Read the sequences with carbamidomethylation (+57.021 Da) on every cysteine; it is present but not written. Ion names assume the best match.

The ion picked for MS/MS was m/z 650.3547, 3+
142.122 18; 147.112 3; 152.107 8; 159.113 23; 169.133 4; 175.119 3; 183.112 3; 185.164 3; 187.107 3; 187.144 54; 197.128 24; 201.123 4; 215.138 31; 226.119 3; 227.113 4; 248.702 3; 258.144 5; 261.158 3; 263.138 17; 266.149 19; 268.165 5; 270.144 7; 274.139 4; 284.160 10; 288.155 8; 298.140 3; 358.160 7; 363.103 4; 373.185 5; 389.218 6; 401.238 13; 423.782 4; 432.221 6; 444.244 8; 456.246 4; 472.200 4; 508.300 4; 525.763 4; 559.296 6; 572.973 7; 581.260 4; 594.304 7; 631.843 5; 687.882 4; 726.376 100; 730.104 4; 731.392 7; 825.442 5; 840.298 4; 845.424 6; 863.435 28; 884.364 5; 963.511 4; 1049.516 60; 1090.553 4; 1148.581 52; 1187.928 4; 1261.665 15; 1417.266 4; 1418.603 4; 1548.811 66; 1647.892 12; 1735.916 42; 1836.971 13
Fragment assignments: 147.112: y1+; 444.244: y4+; 726.376: y7+; 863.435: y8+; 432.221: y8++; 1049.516: y9+; 1148.581: y10+; 1261.665: y11+; 687.882: y12++; 731.392: y13++; 1548.811: y14+; 1647.892: y15+; 215.138: b2+; 401.238: b4+; 258.144: y2-H2O+; 845.424: y8-H2O+; 197.128: b2-H2O+; 284.160: b3-H2O+; 187.144: a2+; 159.113: internal SV-CO; 183.112: internal SL-H2O; 187.107: internal SV; 201.123: internal SL; 270.144: internal TSV-H2O; 274.139: internal SVS; 288.155: internal TSV; 298.140: internal PAE
Sequences that fit:
1. LTSVSSLIVWHPANPAEK (secure, 99%)
Modifications: none; Mass error: +0.2 ppm; Cleavages seen: 12 of 17; Protein match: Microtubule-associated protein 1B (Map1b, P14873); Organism: Mus musculus; Neutral mass: 1948.042 Da; Peptide ends: one end was not made by the enzyme

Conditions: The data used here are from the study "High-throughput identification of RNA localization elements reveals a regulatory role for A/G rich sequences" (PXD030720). Source species: Mus musculus. The sample: material: RNA pull-down eluate from differentiated neuronal cell lysate; extract: desthiobiotinylated RNA affinity purification. Enzyme: trypsin. Instrument of acquisition: Q Exactive HF. Multiply charged fragments may be listed at their singly charged m/z, since the data were charge-deconvoluted.